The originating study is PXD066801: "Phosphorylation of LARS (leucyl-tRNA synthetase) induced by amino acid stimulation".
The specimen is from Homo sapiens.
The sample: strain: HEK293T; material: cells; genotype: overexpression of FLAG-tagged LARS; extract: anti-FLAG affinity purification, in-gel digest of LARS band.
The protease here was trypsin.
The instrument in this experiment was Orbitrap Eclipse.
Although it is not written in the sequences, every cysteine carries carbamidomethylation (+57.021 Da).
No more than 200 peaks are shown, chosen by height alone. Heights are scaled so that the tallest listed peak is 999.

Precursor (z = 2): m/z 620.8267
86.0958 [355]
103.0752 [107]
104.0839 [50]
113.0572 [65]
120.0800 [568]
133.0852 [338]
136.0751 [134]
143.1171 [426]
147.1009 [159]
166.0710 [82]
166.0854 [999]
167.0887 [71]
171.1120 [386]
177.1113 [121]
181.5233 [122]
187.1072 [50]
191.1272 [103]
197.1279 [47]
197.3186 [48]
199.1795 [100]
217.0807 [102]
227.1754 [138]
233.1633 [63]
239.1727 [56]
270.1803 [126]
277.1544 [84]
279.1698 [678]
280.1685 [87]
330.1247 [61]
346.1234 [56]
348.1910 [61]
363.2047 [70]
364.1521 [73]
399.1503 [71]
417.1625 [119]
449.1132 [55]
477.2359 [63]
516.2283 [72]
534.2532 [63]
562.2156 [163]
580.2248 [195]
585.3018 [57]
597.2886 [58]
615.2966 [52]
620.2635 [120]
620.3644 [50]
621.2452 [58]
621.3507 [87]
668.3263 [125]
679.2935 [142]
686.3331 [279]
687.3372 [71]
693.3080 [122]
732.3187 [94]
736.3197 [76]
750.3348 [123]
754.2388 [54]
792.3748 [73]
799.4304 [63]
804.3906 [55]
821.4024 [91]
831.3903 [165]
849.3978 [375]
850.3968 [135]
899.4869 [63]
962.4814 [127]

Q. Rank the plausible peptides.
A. GIVSEEAYILF
Reliability: 99%

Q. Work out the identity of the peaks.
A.
- immonium L/I, 86.0958
- immonium F, 120.0800
- immonium Y, 136.0751
- a2, 143.1171
- y1, 166.0854
- y1 M+1, 167.0887
- b2, 171.1120
- internal-VS, 187.1072
- internal-IL-CO, 199.1795
- internal-SE, 217.0807
- internal-IL, 227.1754
- b3, 270.1803
- internal-YI, 277.1544
- y2, 279.1698
- internal-SEE, 346.1234
- internal-AYI, 348.1910
- internal-EAY, 364.1521
- internal-SEEA, 417.1625
- internal-EAYI, 477.2359
- b6-H2O, 597.2886
- b6, 615.2966
- b7-H2O, 668.3263
- b7, 686.3331
- b7 M+1, 687.3372
- a8, 821.4024
- b8-H2O, 831.3903
- b8, 849.3978
- b8 M+1, 850.3968
- b9, 962.4814